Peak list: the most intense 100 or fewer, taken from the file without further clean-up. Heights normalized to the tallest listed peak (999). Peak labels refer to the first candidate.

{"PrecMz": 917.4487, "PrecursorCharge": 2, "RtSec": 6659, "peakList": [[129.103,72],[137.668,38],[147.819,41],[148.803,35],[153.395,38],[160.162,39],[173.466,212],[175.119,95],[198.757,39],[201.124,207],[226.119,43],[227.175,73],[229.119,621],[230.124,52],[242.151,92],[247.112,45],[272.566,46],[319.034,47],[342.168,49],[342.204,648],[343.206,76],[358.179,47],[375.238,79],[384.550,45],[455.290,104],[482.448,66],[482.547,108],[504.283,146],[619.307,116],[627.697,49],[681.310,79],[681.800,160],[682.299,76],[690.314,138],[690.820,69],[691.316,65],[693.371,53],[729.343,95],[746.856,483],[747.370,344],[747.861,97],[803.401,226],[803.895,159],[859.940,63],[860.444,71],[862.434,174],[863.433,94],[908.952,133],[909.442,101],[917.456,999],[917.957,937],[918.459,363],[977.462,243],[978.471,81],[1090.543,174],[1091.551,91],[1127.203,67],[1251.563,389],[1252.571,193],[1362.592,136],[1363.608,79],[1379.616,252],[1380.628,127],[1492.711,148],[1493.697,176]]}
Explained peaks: [(175.119, "y1"), (375.238, "y3"), (504.283, "y4"), (619.307, "y5"), (862.434, "y7"), (977.462, "y8"), (1090.543, "y9"), (1251.563, "y10"), (1379.616, "y11"), (690.314, "y11++"), (1492.711, "y12"), (746.856, "y12++"), (803.401, "y13++"), (859.940, "y14++"), (229.119, "b2"), (342.204, "b3"), (455.290, "b4"), (1362.592, "y11-NH3"), (681.310, "y11-H2O++"), (681.800, "y11-NH3++"), (201.124, "a2"), (908.952, "prec-NH3++"), (917.456, "prec++"), (227.175, "int(LI)"), (242.151, "int(LQ)"), (230.124, "b2 isotope"), (343.206, "b3 isotope"), (682.299, "y11-NH3++ isotope"), (690.820, "y11++ isotope"), (691.316, "y11++ 2nd isotope"), (860.444, "y14++ isotope"), (863.433, "y7 isotope"), (917.957, "prec++ isotope"), (918.459, "prec++ 2nd isotope"), (978.471, "y8 isotope"), (1091.551, "y9 isotope"), (1252.571, "y10 isotope"), (1380.628, "y11 isotope")]
Possible sequences: {"DLILQC(cm)LDDKDESIR": "confident"}
Molecular formula: C76H128N20O30S | Mass error: +0.1 ppm | Explained intensity: 79% | Cleavages seen: 12 of 14 | Protein: AP-3 complex subunit delta-1 (AP3D1, O14617) | Residues: 343-357 | Species: Homo sapiens | Order not shown by the fragments: D9-K10, S13-I14

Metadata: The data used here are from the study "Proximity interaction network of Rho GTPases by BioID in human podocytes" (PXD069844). Organism(s): Homo sapiens. The sample: material: immortalized podocytes, streptavidin pulldown; treatment: BioID bait Cdc42; genotype: wild type. The protein sample was treated with trypsin for digestion. Spectra from Orbitrap Fusion.